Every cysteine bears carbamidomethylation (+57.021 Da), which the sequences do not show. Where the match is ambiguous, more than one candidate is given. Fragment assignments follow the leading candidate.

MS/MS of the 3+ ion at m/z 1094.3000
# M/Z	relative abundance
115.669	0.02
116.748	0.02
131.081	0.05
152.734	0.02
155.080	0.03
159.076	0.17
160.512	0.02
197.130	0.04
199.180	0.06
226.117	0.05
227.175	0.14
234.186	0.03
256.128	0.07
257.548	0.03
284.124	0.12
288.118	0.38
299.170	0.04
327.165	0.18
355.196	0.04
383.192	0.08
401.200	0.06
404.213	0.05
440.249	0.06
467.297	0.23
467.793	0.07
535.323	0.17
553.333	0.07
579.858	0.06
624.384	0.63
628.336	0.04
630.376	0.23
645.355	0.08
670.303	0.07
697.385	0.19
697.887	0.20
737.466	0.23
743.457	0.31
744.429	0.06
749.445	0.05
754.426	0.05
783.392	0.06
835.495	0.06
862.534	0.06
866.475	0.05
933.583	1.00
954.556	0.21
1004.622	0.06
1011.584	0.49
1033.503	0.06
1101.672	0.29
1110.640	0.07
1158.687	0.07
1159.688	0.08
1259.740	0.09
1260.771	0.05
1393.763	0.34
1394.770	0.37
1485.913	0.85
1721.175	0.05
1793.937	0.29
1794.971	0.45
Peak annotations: 131.08 (internal-TG-28), 155.08 (internal-GP), 159.08 (internal-TG), 197.13 (internal-PV), 199.18 (internal-II-28), 226.12 (internal-GPA), 227.18 (internal-II), 256.13 (internal-SPA), 327.17 (internal-TGPA), 467.30 (y9(2+)), 579.86 (y12(2+)), 624.38 (y6), 628.34 (b13-17(2+)), 630.38 (y13(2+)), 737.47 (y7), 743.46 (y15(2+)), 933.58 (y9), 1004.62 (y10), 1011.58 (b20(2+)), 1101.67 (y11), 1158.69 (y12), 1159.69 (y12+i), 1259.74 (y13), 1485.91 (y15)
Candidate: (+43.01)-KSPALAFSLAATAQAAPRIITGPAPVLPPAALR
Reliability: highly likely
Chemical formula: C150H250N42O40; Monoisotopic mass: 3279.8820 Da; Organism: Homo sapiens; Measured neutral mass: 3279.878 Da

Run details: Source organism: Homo sapiens. The fragments were produced by HCD.